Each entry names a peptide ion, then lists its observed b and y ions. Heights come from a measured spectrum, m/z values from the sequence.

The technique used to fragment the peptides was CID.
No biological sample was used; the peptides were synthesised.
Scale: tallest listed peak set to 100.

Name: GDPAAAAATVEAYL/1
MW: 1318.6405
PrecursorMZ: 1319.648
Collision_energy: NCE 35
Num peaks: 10
554.257 2 b7
625.294 5 b8
726.342 5 b9
825.410 11 b10
837.435 1 y8
908.472 1 y9
954.453 13 b11
1025.490 45 b12
1147.599 3 y12
1188.553 100 b13

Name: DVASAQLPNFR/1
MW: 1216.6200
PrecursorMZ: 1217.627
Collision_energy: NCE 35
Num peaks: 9
533.283 8 y4
572.267 1 b6
646.367 3 y5
685.352 3 b7
774.426 2 y6
845.463 4 y7
932.495 2 y8
1003.532 3 y9
1102.600 100 y10

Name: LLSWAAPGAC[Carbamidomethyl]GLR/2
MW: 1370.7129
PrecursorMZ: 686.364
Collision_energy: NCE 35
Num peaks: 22
227.175 2 b2
314.207 2 b3
345.224 4 y3
401.205 1 y8^2
500.287 2 b4
505.255 4 y4
529.764 7 y10^2
571.324 11 b5
573.280 10 y11^2
576.292 2 y5
629.822 2 y12^2
633.314 3 y6
642.361 35 b6
730.366 100 y7
739.414 1 b7
801.404 40 y8
867.472 2 b9
872.441 21 y9
1027.503 1 b10
1058.520 5 y10
1145.552 7 y11
1197.609 3 b12

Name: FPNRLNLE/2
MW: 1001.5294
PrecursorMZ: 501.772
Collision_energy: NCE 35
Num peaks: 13
148.060 4 y1
245.128 4 b2
261.145 16 y2
371.703 8 b6^2
375.187 3 y3
428.238 100 y7^2
488.271 3 y4
515.273 5 b4
628.357 12 b5
644.373 3 y5
742.399 28 b6
758.416 20 y6
855.484 26 b7

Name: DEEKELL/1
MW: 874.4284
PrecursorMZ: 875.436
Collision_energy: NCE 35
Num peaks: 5
374.229 15 y3
502.324 19 y4
631.366 57 y5
744.341 100 b6
760.409 20 y6

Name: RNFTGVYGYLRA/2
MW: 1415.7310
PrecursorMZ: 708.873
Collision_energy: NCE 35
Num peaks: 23
271.151 3 b2
359.240 3 y3
418.220 3 b3
448.225 2 b8^2
519.267 3 b4
522.303 3 y4
529.756 2 b9^2
576.289 5 b5
579.325 8 y5
586.298 2 b10^2
630.822 5 y11^2
664.349 100 b11^2
675.357 23 b6
742.388 9 y6
838.421 17 b7
841.457 3 y7
895.442 22 b8
898.478 11 y8
999.526 12 y9
1058.505 30 b9
1146.594 17 y10
1171.589 19 b10
1260.637 28 y11

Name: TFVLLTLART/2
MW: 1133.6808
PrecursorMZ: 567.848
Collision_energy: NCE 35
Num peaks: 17
249.123 4 b2
276.167 3 y2
347.204 7 y3
348.192 4 b3
460.288 4 y4
461.276 5 b4
508.319 100 b9^2
517.324 3 y9^2
561.336 6 y5
574.360 1 b5
674.420 5 y6
675.408 4 b6
787.504 5 y7
788.492 5 b7
859.529 3 b8
886.572 4 y8
1015.630 6 b9

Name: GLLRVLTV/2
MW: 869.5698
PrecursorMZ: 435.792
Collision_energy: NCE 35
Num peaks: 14
171.113 4 b2
219.134 63 y2
284.197 2 b3
326.729 2 b6^2
332.218 4 y3
350.739 3 y6^2
377.253 26 b7^2
407.281 3 y7^2
440.298 2 b4
539.366 7 b5
587.388 6 y5
652.450 100 b6
700.472 14 y6
753.498 38 b7